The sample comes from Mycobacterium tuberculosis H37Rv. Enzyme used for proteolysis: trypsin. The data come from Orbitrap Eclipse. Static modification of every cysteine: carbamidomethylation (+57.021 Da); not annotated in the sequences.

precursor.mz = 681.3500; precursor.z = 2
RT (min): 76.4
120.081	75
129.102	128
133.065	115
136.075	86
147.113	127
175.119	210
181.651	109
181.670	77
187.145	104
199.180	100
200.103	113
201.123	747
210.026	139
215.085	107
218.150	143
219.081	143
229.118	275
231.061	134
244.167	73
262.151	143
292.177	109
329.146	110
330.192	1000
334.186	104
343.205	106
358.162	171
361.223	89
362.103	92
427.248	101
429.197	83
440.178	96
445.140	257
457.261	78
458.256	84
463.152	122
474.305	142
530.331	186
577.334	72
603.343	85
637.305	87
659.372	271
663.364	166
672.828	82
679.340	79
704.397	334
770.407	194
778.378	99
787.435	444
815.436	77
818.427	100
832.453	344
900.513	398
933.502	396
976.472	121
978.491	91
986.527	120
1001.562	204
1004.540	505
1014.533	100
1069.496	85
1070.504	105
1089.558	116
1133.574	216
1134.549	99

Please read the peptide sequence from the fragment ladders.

The precursor has m/z 681.3500 and charge 2+, which gives a neutral mass of 1360.685 Da.

We read the y series from the C-terminus, starting from water plus a proton (19.018):
y1 175.119: +156.101 = R
y2 262.151: +87.032 = S
y3 361.223: +99.072 = V
y4 474.305: +113.082 = L/I
y5 603.343: +129.038 = E
y6 704.397: +101.054 = T
y7 832.453: +128.056 = Q
y8 933.502: +101.049 = T
y9 1004.540: +71.038 = A
y10 1133.574: +129.034 = E
What remains between the final y ion and the whole peptide (MH+)? 228.12 = possibly D + L/I, or E + V (order not shown)

Reading the b ions from the N-terminus, with a proton (1.007) as the start:
b2 229.118: +228.111 = possibly D + L/I, or E + V, or M + P (order not shown)
b3 358.162: +129.044 = E
b4 429.197: +71.035 = A

So far the sequence reads (228.111 Da)EATQTELVSR, with masses in place of the unread parts. L stands for leucine or isoleucine, which have the same mass.

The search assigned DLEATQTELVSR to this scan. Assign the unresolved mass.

228.111 = DL (calculated 228.111)
Whole peptide: calculated 1360.683 Da, measured 1360.685.

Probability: 99%
Ions assigned: y1 (175.119) | y2 (262.151) | y3 (361.223) | y4 (474.305) | y5 (603.343) | y6 (704.397) | y7 (832.453) | y8 (933.502) | y9 (1004.540) | y10 (1133.574) | b2 (229.118) | b3 (358.162) | b4 (429.197) | y3-H2O (343.205) | y7-NH3 (815.436) | y9-H2O (986.527) | a2 (201.123) | precursor-NH3++ (672.828)
Probable second peptide in the scan: DDMTLQEAQIAK, charge 2, m/z 681.83; its peaks: y1 (147.113) | y2 (218.150) | b2 (231.061) | b3 (362.103) | b4 (463.152) | y5 (530.331) | y6 (659.372) | y7 (787.435) | y8 (900.513) | y9 (1001.562)